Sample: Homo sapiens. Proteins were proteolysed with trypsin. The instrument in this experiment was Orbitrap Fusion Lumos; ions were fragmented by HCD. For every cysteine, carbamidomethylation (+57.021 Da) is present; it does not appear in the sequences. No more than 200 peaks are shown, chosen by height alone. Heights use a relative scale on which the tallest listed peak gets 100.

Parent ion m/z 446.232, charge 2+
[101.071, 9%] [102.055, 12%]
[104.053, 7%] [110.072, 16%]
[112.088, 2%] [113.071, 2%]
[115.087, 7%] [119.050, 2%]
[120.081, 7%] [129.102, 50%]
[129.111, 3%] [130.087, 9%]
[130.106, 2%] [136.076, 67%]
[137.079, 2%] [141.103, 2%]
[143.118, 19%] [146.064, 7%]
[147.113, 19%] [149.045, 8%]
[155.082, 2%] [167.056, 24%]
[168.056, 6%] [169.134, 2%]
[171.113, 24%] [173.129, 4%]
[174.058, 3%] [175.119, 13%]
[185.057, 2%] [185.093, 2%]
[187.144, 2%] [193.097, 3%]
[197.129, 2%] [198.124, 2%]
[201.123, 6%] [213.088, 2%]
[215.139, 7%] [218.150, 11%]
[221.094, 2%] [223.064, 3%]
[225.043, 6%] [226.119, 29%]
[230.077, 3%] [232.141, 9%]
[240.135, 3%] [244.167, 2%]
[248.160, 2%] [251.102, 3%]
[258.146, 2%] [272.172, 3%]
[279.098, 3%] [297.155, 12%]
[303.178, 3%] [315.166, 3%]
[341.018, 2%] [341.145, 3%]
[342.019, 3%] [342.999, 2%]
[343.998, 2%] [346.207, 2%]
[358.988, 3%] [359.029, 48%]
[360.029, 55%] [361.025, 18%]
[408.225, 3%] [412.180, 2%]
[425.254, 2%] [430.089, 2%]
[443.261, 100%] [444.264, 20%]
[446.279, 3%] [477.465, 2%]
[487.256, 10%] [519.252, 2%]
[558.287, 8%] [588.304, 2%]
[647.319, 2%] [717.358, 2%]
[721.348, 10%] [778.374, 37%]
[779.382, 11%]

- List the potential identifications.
  LGYDPQAK (99%)

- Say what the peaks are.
  - y1, 147.113
- y2, 218.150
- y3, 346.207
- y4, 443.261
- y5, 558.287
- y6, 721.348
- y7, 778.374
- b2, 171.113
- y1-H2O, 129.102
- y1-NH3, 130.087
- y2-NH3, 201.123
- y4-H2O, 425.254
- a2, 143.118
- internal DP-CO, 185.093
- internal GY-CO, 193.097
- internal PQ-CO, 198.124
- internal DP, 213.088
- internal GY, 221.094
- internal PQ, 226.119
- internal YD-CO, 251.102
- internal YD, 279.098
- internal PQA, 297.155
- internal DPQ, 341.145
- internal DPQA, 412.180
- imm(Q), 101.071
- imm(Y), 136.076
- y1-H2O iso1, 130.106
- imm(Y) iso1, 137.079
- y4 iso1, 444.264
- y7 iso1, 779.382

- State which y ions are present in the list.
  y1, y2, y3, y4, y5, y6 and y7.

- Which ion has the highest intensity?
  m/z 443.261, ion y4, the last 4 residues (PQAK), charge 1+.

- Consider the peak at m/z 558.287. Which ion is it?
  m/z 558.287, ion y5, the last 5 residues (DPQAK), charge 1+.